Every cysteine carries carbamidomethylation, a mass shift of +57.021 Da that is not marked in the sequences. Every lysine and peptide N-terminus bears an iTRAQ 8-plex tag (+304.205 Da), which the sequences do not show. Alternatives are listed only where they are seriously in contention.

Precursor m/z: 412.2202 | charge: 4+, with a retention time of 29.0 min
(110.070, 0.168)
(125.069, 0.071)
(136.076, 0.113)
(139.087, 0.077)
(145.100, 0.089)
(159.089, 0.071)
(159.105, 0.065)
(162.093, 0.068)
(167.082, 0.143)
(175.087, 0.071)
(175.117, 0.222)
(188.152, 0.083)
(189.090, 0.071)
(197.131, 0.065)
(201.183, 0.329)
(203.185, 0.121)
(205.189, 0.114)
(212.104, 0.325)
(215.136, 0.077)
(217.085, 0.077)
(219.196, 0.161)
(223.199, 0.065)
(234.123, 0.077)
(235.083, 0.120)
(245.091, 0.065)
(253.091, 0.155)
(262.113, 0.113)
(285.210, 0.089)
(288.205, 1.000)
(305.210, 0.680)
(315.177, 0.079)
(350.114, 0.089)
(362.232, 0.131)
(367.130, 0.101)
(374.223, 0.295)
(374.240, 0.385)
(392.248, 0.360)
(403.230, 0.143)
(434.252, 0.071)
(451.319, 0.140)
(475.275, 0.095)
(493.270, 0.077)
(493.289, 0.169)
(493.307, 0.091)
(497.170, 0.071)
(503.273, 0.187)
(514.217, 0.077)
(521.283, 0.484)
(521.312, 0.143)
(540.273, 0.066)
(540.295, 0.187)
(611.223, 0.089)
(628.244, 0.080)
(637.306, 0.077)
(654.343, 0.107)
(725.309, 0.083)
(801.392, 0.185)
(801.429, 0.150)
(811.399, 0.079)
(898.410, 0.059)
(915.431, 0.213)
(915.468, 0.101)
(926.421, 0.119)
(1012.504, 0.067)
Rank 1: SELPNFNHDLR
Match confidence: high
Other possibilities: none
Mods: only the fixed ones; Formula: C65[13C]7H112N21[15N]O22; Calculated mass: 1644.8527 Da; Intensity explained: 37%; Bonds covered: 10 of 10; Source protein: SAM domain-containing protein (SAMD9L, A0ABI7WMZ1); Observed mass: 1644.852 Da; Stretches of unproven order: none
Annotated peaks: imm. H (110.070), y1 (175.117), y2 (288.205), b1 (392.248), y3 (403.230), a2 (493.289), b2-H2O (503.273), b2 (521.283), y4 (540.295), y5-NH3 (637.306), y5 (654.343), y6 (801.392), y7-NH3 (898.410), y7 (915.431), y8 (1012.504)

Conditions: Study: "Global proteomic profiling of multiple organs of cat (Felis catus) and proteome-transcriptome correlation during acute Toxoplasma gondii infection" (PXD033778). The biological source of the sample is Felis catus. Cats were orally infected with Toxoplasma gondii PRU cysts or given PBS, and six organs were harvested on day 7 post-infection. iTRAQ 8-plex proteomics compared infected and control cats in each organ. Conditions of this sample: time: 7 days post-infection. Cleaved with trypsin. The data come from TripleTOF 5600.